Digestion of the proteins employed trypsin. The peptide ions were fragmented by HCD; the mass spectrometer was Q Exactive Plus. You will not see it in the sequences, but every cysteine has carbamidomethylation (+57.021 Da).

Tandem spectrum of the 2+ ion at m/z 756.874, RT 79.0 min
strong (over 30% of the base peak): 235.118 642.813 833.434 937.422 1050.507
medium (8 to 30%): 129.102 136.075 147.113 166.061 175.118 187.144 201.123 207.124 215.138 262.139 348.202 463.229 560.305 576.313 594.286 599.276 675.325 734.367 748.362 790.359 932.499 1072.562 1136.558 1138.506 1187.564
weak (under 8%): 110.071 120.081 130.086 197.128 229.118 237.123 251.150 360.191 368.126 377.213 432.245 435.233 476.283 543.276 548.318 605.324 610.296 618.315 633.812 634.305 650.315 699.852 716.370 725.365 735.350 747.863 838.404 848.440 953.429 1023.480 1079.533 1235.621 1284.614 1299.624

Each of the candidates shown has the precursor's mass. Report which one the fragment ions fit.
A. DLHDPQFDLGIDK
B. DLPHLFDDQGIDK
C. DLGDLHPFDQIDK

Answer: B

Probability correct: 0.90
Explained peaks: 147.113 -> y1, 262.139 -> y2, 432.245 -> y4, 560.305 -> y5, 675.325 -> y6, 790.359 -> y7, 937.422 -> y8, 1050.507 -> y9, 1187.564 -> y10, 594.286 -> y10++, 1284.614 -> y11, 642.813 -> y11++, 229.118 -> b2, 463.229 -> b4, 576.313 -> b5, 838.404 -> b7, 953.429 -> b8, 1138.506 -> b10, 129.102 -> y1-H2O, 130.086 -> y1-NH3, 543.276 -> y5-NH3, 633.812 -> y11-H2O++, 634.305 -> y11-NH3++, 201.123 -> a2, 435.233 -> a4, 548.318 -> a5, 747.863 -> parent-H2O++, 748.362 -> parent-NH3++, 207.124 -> int(PH-CO), 235.118 -> int(PH), 251.150 -> int(HL), 348.202 -> int(LPH), 610.296 -> int(PHLFD), 110.071 -> H immonium, 120.081 -> F immonium